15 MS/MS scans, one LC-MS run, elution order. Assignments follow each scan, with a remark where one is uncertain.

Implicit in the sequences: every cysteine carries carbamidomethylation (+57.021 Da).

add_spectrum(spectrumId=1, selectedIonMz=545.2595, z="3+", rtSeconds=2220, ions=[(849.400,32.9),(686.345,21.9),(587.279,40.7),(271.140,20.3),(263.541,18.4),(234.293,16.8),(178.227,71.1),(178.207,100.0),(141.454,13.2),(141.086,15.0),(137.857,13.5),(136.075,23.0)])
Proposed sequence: GK(gg)PEQMYVSSEHK - 90%
Modified residues: a diglycine remnant of ubiquitin on K2
Formula: C69H108N20O24S
Theoretical neutral mass: 1632.7566 Da
Precursor error: +0.0 ppm
Share of listed intensity explained: 31%
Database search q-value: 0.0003
Fragment matches: 136.075 [immonium Y]; 587.279 [y5]; 686.345 [y6]; 849.400 [y7]

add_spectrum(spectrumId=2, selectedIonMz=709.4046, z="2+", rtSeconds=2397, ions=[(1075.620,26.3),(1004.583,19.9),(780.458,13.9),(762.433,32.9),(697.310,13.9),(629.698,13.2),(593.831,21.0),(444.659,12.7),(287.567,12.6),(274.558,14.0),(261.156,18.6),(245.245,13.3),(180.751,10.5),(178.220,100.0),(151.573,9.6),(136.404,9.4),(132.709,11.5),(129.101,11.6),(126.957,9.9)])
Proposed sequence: LTQAK(gg)SSTLINK - 90%
Modified residues: a diglycine remnant of ubiquitin on K5
Formula: C60H108N18O21
Theoretical neutral mass: 1416.7936 Da
Precursor error: +0.7 ppm
Share of listed intensity explained: 35%
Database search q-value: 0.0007
Fragment matches: 129.101 [y1-18]; 261.156 [y2]; 593.831 [y10-17^2+]; 762.433 [y7]; 1004.583 [y8]; 1075.620 [y9]

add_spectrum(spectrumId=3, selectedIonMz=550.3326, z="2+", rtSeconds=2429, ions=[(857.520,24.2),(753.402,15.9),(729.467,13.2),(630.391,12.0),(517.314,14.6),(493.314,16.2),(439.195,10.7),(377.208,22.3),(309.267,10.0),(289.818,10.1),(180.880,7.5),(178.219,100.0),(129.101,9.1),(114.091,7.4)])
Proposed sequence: K(gg)GAVITQIR - 99%
Modified residues: a diglycine remnant of ubiquitin on K1
Formula: C47H86N16O14
Theoretical neutral mass: 1098.6509 Da
Precursor error: -0.3 ppm
Share of listed intensity explained: 23%
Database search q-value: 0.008
Fragment matches: 517.314 [y4]; 630.391 [y5]; 729.467 [y6]; 857.520 [y8]

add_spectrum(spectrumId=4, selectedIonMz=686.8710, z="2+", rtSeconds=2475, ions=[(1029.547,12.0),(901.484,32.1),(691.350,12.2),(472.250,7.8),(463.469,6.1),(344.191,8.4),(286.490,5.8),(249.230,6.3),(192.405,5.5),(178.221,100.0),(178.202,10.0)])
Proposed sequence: TK(gg)QPIPAAYNR - 90%
Modified residues: a diglycine remnant of ubiquitin on K2
Formula: C60H97N19O18
Theoretical neutral mass: 1371.7259 Da
Precursor error: +1.1 ppm
Share of listed intensity explained: 35%
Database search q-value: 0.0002
Fragment matches: 344.191 [b2]; 472.250 [b3]; 691.350 [y6]; 901.484 [y8]; 1029.547 [y9]

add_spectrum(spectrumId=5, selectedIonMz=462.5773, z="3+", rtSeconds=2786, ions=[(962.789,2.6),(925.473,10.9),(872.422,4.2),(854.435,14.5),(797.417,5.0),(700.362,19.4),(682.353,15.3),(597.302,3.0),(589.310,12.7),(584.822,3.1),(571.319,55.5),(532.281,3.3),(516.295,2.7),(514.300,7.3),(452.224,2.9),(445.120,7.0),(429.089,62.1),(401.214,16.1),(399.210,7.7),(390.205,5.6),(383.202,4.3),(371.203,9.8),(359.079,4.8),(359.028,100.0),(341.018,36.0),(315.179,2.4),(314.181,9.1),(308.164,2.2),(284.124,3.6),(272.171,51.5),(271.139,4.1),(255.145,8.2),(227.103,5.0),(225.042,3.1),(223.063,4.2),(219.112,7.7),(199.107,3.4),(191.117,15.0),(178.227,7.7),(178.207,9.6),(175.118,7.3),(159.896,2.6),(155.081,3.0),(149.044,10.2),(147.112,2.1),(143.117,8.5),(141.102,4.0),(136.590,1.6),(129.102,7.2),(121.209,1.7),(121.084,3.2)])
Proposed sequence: FAK(gg)AGPEGIEPR - 99%
Modified residues: a diglycine remnant of ubiquitin on K3
Formula: C61H96N18O19
Theoretical neutral mass: 1384.7099 Da
Precursor error: +0.1 ppm
Share of listed intensity explained: 51%
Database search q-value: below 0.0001
Fragment matches: 136.590 [y2^2+]; 155.081 [int(GP)]; 175.118 [y1]; 191.117 [a2]; 199.107 [int(PE-28)]; 219.112 [b2]; 227.103 [int(PE)]; 255.145 [y2-17]; 272.171 [y2]; 284.124 [int(GPE)]; 314.181 [int(AK(gg))]; 371.203 [int(K(gg)AG)]; 383.202 [y3-18]; 390.205 [y7-18^2+]; 399.210 [y7^2+]; 401.214 [y3]; 514.300 [y4]; 532.281 [b4]; 571.319 [y5]; 589.310 [b5]; 597.302 [b11-18^2+]; 682.353 [y6-18]; 700.362 [y6]; 797.417 [y7]; 854.435 [y8]; 872.422 [b8]; 925.473 [y9]

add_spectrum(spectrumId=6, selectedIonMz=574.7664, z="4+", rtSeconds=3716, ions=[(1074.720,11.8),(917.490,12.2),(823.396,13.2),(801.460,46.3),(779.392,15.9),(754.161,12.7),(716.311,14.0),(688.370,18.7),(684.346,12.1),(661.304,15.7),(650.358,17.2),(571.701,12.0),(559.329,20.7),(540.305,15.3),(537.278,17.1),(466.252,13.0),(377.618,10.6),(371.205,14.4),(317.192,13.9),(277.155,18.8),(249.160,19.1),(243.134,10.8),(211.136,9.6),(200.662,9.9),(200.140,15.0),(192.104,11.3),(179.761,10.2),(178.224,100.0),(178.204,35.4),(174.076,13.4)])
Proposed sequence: LKDEDDEDDCFILEK(gg)AAR - 90%
Modified residues: a diglycine remnant of ubiquitin on K15
Formula: C95H150N26O38S
Theoretical neutral mass: 2295.0325 Da
Precursor error: +1.7 ppm
Share of listed intensity explained: 20%
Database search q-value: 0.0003
Fragment matches: 317.192 [y3]; 559.329 [y4]; 688.370 [y5]; 716.311 [b6]; 801.460 [y6]

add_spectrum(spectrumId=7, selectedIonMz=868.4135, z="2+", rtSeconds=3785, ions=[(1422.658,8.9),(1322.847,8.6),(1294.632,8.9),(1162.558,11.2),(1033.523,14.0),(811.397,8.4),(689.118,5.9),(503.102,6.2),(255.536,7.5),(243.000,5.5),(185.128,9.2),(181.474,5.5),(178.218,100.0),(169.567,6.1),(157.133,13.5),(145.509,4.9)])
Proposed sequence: ALEEMESK(gg)EWLEK - 80%; alternatively ALEEMESKEWLEK(gg) - 5%
Positional isomers that this scan does not fully resolve.
Fragment matches, assuming the first: 157.133 [a2]; 185.128 [b2]; 1033.523 [y7]; 1162.558 [y8]; 1422.658 [y10]

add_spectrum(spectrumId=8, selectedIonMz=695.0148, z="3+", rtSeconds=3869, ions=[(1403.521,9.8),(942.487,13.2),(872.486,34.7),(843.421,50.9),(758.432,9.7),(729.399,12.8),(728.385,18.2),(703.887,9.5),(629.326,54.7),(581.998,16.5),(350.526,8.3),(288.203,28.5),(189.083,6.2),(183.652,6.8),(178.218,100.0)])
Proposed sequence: KNTFFK(gg)CTVDVPEDLR - 45%; alternatively K(gg)NTFFKCTVDVPEDLR - 45%
Positional isomers that this scan does not fully resolve.
Fragment matches, assuming the first: 288.203 [y2]; 629.326 [y5]; 728.385 [y6]; 843.421 [y7]; 942.487 [y8]

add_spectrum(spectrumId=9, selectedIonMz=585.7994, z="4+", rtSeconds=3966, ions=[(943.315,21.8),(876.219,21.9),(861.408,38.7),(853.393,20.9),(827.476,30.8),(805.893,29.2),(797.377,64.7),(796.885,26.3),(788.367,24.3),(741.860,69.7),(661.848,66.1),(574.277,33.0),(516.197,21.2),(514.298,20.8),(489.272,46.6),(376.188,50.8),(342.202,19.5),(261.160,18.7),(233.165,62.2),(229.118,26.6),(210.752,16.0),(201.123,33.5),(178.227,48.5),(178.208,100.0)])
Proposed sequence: FIDLLQQCTQEHAK(gg)EIPR - 90%
Modified residues: a diglycine remnant of ubiquitin on K14
Formula: C101H162N30O32S
Theoretical neutral mass: 2339.1692 Da
Precursor error: -0.3 ppm
Share of listed intensity explained: 66%
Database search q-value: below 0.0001
Fragment matches: 201.123 [int(ID-28)]; 229.118 [int(ID)]; 233.165 [a2]; 261.160 [b2]; 342.202 [int(IDL)]; 376.188 [b3]; 489.272 [b4]; 514.298 [y4]; 661.848 [y10^2+]; 741.860 [y11^2+]; 796.885 [y12-18^2+]; 797.377 [y12-17^2+]; 805.893 [y12^2+]; 827.476 [y6]; 861.408 [y13-17^2+]

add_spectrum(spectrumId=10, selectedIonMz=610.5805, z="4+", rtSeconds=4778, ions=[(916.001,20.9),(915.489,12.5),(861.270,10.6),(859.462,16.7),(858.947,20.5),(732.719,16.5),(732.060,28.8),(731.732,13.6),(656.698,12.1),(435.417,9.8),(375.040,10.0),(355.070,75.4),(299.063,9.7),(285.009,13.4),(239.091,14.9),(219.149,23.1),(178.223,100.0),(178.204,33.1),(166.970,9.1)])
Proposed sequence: (pyro)-QGKSPQLLVYNAK(gg)TLADGVPSR - 40%; alternatively (pyro)-QGK(gg)SPQLLVYNAKTLADGVPSR - 20%; alternatively something unlisted - 40%
Positional isomers that this scan does not fully resolve.
Fragment matches, assuming the first: 859.462 [y15^2+]; 915.489 [y9]; 916.001 [y16^2+]

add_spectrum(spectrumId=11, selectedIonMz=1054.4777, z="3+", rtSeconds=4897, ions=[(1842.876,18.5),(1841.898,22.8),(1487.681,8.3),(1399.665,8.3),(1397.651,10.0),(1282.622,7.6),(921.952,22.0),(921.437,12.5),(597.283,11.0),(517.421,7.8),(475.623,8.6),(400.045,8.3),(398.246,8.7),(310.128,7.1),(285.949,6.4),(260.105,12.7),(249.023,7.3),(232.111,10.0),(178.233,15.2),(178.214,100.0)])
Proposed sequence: CVICNECLDGVPFTVDSENK(gg)IYCVR - 60%; alternatively something unlisted - 40%
Fragment matches: 232.111 [a2]; 260.105 [b2]; 597.283 [y4]; 921.437 [y14^2+]; 1282.622 [y9]; 1397.651 [y10]; 1841.898 [y14]

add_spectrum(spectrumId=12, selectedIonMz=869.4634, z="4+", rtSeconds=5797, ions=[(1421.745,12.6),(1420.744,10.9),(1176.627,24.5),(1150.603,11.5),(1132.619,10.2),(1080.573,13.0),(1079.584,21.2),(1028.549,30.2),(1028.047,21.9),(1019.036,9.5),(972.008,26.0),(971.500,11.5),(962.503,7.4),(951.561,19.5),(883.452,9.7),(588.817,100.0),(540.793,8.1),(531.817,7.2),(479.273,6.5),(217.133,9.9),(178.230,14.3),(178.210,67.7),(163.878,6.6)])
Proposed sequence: DLLHSGPGK(gg)LPQTPLDTGIPFPPVFSTSSAGVK - 60%; alternatively something unlisted - 40%
Fragment matches: 588.817 [y12^2+]; 883.452 [y9]; 962.503 [b18-18^2+]; 971.500 [b18^2+]; 972.008 [b18^2+ M+1]; 1019.036 [b19-18^2+]; 1028.047 [b19^2+]; 1028.549 [b19^2+ M+1]; 1079.584 [y11]; 1132.619 [b10]; 1176.627 [y12]; 1420.744 [y14]; 1421.745 [y14 M+1]

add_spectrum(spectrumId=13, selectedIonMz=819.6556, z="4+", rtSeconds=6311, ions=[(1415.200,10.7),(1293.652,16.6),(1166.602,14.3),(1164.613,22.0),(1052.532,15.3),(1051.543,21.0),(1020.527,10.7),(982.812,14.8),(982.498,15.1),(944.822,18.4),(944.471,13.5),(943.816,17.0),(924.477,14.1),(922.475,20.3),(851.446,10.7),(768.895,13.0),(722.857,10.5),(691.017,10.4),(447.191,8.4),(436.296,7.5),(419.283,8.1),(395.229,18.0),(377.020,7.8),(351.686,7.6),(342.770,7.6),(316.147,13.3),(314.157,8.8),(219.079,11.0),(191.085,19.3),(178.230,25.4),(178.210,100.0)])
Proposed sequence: MSLDPADLTHDTTGLTAK(gg)ELEALDEVFTK - 90%
Modified residues: a diglycine remnant of ubiquitin on K18
Formula: C141H227N35O52S
Theoretical neutral mass: 3274.5915 Da
Precursor error: +0.5 ppm
Share of listed intensity explained: 41%
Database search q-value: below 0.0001
Fragment matches: 191.085 [a2]; 219.079 [b2]; 314.157 [b3-18]; 316.147 [int(SLD)]; 395.229 [y3]; 447.191 [b4]; 851.446 [y7]; 922.475 [y8]; 943.816 [y25^3+]; 1051.543 [y9]; 1164.613 [y10]; 1166.602 [y20^2+]; 1293.652 [y11]; 1415.200 [y25^2+]

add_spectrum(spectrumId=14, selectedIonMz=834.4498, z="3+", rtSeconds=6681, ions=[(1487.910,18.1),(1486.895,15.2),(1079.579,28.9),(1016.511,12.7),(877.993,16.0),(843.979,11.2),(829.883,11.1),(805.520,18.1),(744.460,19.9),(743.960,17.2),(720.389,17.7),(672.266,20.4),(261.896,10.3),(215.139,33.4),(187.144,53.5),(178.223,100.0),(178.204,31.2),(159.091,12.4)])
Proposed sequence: TLEPICDADPSALAK(gg)YVLALVK - 55%; alternatively something unlisted - 45%
Fragment matches: 187.144 [a2]; 215.139 [b2]; 672.266 [int(PICDAD)]; 743.960 [y13^2+]; 744.460 [y13^2+ M+1]; 805.520 [y7]; 1079.579 [y19^2+]; 1486.895 [y13]; 1487.910 [y13 M+1]

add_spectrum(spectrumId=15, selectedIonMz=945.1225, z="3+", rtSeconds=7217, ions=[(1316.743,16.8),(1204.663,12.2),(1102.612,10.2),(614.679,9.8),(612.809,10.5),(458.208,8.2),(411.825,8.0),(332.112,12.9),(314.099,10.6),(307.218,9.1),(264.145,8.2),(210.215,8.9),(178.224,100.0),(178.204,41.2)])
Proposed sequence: (ac)-SSDFEGYEQDFAVLTAEITSK(gg)IAR - 60%; alternatively something unlisted - 40%
Fragment matches: 314.099 [b3-18]; 332.112 [b3]; 1102.612 [y9]; 1316.743 [y11]

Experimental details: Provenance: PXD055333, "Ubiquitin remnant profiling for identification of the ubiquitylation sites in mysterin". The specimen is from Homo sapiens. The study maps ubiquitylation sites in the ubiquitin ligase mysterin by ubiquitin remnant (K-ε-GG) profiling. HEK293T cells transiently expressed FLAG-tagged wild-type mysterin or its RING finger, RZ finger, ATPase, or combined mutants, or an empty mock control, each in duplicate. The sample: strain: HEK293T; material: cells; genotype: mysterin RING finger mutant (H4014N) overexpression; extract: K-ε-GG ubiquitin remnant peptide enrichment. The digesting enzyme was trypsin. Instrument = Orbitrap Fusion Lumos; fragmentation = HCD.